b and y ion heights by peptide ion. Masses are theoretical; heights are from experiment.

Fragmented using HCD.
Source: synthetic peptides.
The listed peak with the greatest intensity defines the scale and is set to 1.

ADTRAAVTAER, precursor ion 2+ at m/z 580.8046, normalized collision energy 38
```
175.119   0.189 "y1"
187.071   0.019 "b2"
288.119   0.007 "b3"
304.162   0.008 "y2"
375.199   0.014 "y3"
393.709   0.003 "b8++"
429.227   0.007 "b9++"
437.249   0.014 "y8++"
444.220   0.015 "b4"
476.246   0.049 "y4"
487.773   1.000 "y9++"
545.286   0.005 "y10++"
575.315   0.041 "y5"
586.294   0.014 "b6"
646.352   0.069 "y6"
685.363   0.025 "b7"
717.389   0.136 "y7"
786.410   0.019 "b8"
857.448   0.023 "b9"
986.490   0.022 "b10"
```

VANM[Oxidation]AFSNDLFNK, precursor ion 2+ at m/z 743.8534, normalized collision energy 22
```
147.113   0.106 "y1"
171.113   0.090 "b2"
261.156   0.363 "y2"
285.156   0.200 "b3"
408.224   0.333 "y3"
432.191   0.269 "b4"
503.228   0.298 "b5"
521.308   0.129 "y4"
601.779   0.088 "y10++"
636.335   0.110 "y5"
650.297   0.287 "b6"
658.801   1.000 "y11++"
694.319   0.285 "y12++"
737.329   0.033 "b7"
750.378   0.168 "y6"
837.410   0.688 "y7"
851.372   0.031 "b8"
966.399   0.068 "b9"
984.479   0.753 "y8"
1055.516   0.562 "y9"
1079.483   0.111 "b10"
1202.551   0.164 "y10"
1226.551   0.095 "b11"
1316.594   0.081 "y11"
1340.594   0.049 "b12"
```

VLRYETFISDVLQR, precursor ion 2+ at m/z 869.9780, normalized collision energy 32
```
175.119   0.380 "y1"
213.160   0.110 "b2"
303.178   0.046 "y2"
369.261   0.208 "b3"
416.262   0.051 "y3"
455.245   0.015 "b7++"
511.787   0.031 "b8++"
515.330   1.000 "y4"
532.324   0.036 "b4"
604.320   0.028 "y10++"
612.817   0.089 "b10++"
630.357   0.050 "y5"
661.367   0.159 "b5"
717.389   0.143 "y6"
762.414   0.044 "b6"
763.902   0.101 "y12++"
820.444   0.031 "y13++"
830.473   0.110 "y7"
909.483   0.105 "b7"
977.541   0.138 "y8"
1022.567   0.093 "b8"
1078.589   0.264 "y9"
1109.599   0.035 "b9"
1207.632   0.155 "y10"
1224.626   0.906 "b10"
1323.694   0.139 "b11"
1370.695   0.293 "y11"
1436.778   0.136 "b12"
1564.837   0.136 "b13"
```

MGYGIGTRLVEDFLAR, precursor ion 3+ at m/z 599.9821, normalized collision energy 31
```
175.119   0.098 "y1"
189.069   0.112 "b2"
352.133   0.022 "b3"
409.154   0.023 "b4"
506.309   0.122 "y4"
559.819   0.014 "y9++"
610.343   0.020 "y10++"
621.336   0.047 "y5"
638.854   0.454 "y11++"
695.396   0.177 "y12++"
723.907   0.689 "y13++"
750.378   0.056 "y6"
805.438   0.347 "y14++"
833.949   1.000 "y15++"
```

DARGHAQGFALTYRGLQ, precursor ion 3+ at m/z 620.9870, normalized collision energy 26
```
147.076   0.176 "y1"
260.160   0.015 "y2"
269.130   0.053 "b5++"
304.649   0.053 "b6++"
317.182   0.011 "y3"
343.172   0.010 "b3"
368.678   0.428 "b7++"
397.189   0.518 "b8++"
400.194   0.006 "b4"
425.743   0.050 "y7++"
461.261   0.006 "y8++"
470.723   0.590 "b9++"
473.283   0.042 "y4"
506.241   1.000 "b10++"
534.795   0.013 "y9++"
537.253   0.122 "b5"
562.783   0.253 "b11++"
608.290   0.160 "b6"
613.307   0.102 "b12++"
627.336   0.021 "y11++"
636.346   0.241 "y5"
662.854   0.013 "y12++"
694.839   0.007 "b13++"
736.349   0.044 "b7"
737.394   0.554 "y6"
772.889   0.035 "b14++"
793.370   0.065 "b8"
801.400   0.020 "b15++"
850.478   0.390 "y7"
857.942   0.151 "b16++"
921.515   0.317 "y8"
940.438   0.033 "b9"
1011.476   0.047 "b10"
1068.584   0.051 "y9"
1125.605   0.144 "y10"
1253.664   0.008 "y11"
```

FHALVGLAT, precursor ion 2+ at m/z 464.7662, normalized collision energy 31
```
120.066   0.854 "y1"
191.103   0.452 "y2"
285.135   0.560 "b2"
313.176   0.009 "b6++"
356.172   0.670 "b3"
469.256   0.329 "b4"
568.324   0.207 "b5"
625.346   1.000 "b6"
738.430   0.587 "b7"
809.467   0.100 "b8"
```

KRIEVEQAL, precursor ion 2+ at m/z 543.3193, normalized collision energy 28
```
132.102   0.281 "y1"
203.139   0.424 "y2"
264.169   0.006 "b4++"
285.203   0.042 "b2"
313.703   0.020 "b5++"
331.198   0.084 "y3"
378.224   0.091 "b6++"
398.287   0.021 "b3"
442.253   0.758 "b7++"
477.772   1.000 "b8++"
527.330   0.145 "b4"
559.309   0.010 "y5"
626.398   0.260 "b5"
755.441   0.453 "b6"
883.500   0.530 "b7"
954.537   0.211 "b8"
957.536   0.025 "y8"
```

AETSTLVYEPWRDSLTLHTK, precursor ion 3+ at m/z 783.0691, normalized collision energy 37
```
147.113   0.137 "y1"
201.087   1.000 "b2"
248.160   0.336 "y2"
302.135   0.266 "b3"
385.219   0.512 "y3"
498.303   0.090 "y4"
599.351   0.045 "y5"
603.298   0.026 "b6"
677.367   0.211 "y11++"
741.889   0.092 "y12++"
799.467   0.068 "y7"
823.420   0.288 "y13++"
872.954   0.228 "y14++"
929.497   0.114 "y15++"
980.020   0.056 "y16++"
1023.536   0.072 "y17++"
1070.595   0.030 "y9"
1074.060   0.056 "y18++"
1353.727   0.149 "y11"
1482.770   0.036 "y12"
1645.833   0.059 "y13"
```

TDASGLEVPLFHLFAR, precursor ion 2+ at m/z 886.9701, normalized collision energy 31
```
175.119   0.035 "y1"
217.082   0.124 "b2"
246.156   0.022 "y2"
288.119   0.063 "b3"
375.151   0.022 "b4"
393.224   0.051 "y3"
432.173   0.043 "b5"
500.790   0.073 "y8++"
506.309   0.058 "y4"
545.257   0.058 "b6"
550.324   0.012 "y9++"
643.367   0.090 "y5"
671.388   0.003 "y11++"
674.299   0.076 "b7"
699.898   0.010 "y12++"
743.414   0.013 "y13++"
773.368   0.028 "b8"
778.933   0.013 "y14++"
790.436   0.054 "y6"
836.446   0.008 "y15++"
903.520   0.034 "y7"
1000.573   1.000 "y8"
1099.641   0.214 "y9"
1228.684   0.241 "y10"
1267.632   0.005 "b12"
1341.768   0.050 "y11"
1380.716   0.006 "b13"
1398.789   0.070 "y12"
1485.821   0.036 "y13"
1556.858   0.006 "y14"
```

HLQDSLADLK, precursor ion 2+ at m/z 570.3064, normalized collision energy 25
```
147.113   0.244 "y1"
251.150   0.843 "b2"
260.197   0.963 "y2"
291.138   0.006 "b5++"
347.680   0.014 "b6++"
375.224   0.067 "y3"
379.209   0.066 "b3"
383.198   0.029 "b7++"
440.712   0.025 "b8++"
446.261   0.044 "y4"
494.236   0.126 "b4"
497.254   0.010 "b9++"
501.777   0.034 "y9++"
559.345   0.020 "y5"
581.268   0.042 "b5"
646.377   0.157 "y6"
694.352   0.077 "b6"
761.404   0.156 "y7"
765.389   0.078 "b7"
880.416   1.000 "b8"
889.463   0.742 "y8"
993.500   0.213 "b9"
1002.547   0.331 "y9"
```

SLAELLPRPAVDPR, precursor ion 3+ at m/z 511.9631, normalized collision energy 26
```
175.119   0.030 "y1"
201.123   0.298 "b2"
272.172   0.959 "y2"
401.203   0.025 "b4"
454.259   0.073 "y8++"
510.801   0.061 "y9++"
514.287   0.029 "b5"
567.343   0.141 "y10++"
631.859   0.170 "b12++"
631.864   0.170 "y11++"
667.383   1.000 "y12++"
```

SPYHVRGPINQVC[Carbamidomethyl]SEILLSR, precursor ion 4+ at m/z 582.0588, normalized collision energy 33
```
175.119   0.162 "y1"
185.092   0.049 "b2"
243.111   0.014 "b4++"
244.663   0.016 "y4++"
262.151   0.203 "y2"
348.155   0.032 "b3"
374.533   0.083 "b10+++"
375.235   0.569 "y3"
399.206   0.010 "b7++"
417.219   0.078 "b11+++"
447.733   0.020 "b8++"
450.242   0.009 "b12+++"
485.214   0.058 "b4"
488.319   0.900 "y4"
504.275   0.134 "b9++"
538.792   0.010 "y9++"
561.296   0.343 "b10++"
584.283   0.051 "b5"
601.403   0.489 "y5"
625.325   1.000 "b11++"
674.860   0.417 "b12++"
730.446   0.106 "y6"
740.384   0.064 "b6"
754.875   0.141 "b13++"
797.405   0.019 "b7"
798.391   0.094 "b14++"
817.478   0.300 "y7"
862.912   0.246 "b15++"
919.454   0.043 "b16++"
977.508   0.206 "y8"
1007.542   0.064 "b9"
1121.585   0.049 "b10"
1249.644   0.041 "b11"
```

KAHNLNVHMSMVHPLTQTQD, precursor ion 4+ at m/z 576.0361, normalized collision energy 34
```
134.045   1.000 "y1"
151.085   0.017 "b4+++"
200.139   0.164 "b2"
262.103   0.178 "y2"
337.198   0.067 "b3"
339.688   0.037 "b6++"
389.222   0.046 "b7++"
451.241   0.050 "b4"
457.751   0.334 "b8++"
500.583   0.288 "b13+++"
523.272   0.265 "b9++"
532.934   0.069 "b14+++"
564.325   0.049 "b5"
566.788   0.229 "b10++"
570.629   0.304 "b15+++"
604.312   0.296 "b16+++"
632.308   0.279 "b11++"
646.998   0.159 "b17+++"
678.368   0.073 "b6"
681.842   0.354 "b12++"
750.372   0.532 "b13++"
777.437   0.179 "b7"
798.898   0.059 "b14++"
855.440   0.073 "b15++"
869.406   0.051 "y15++"
1362.677   0.041 "b12"
```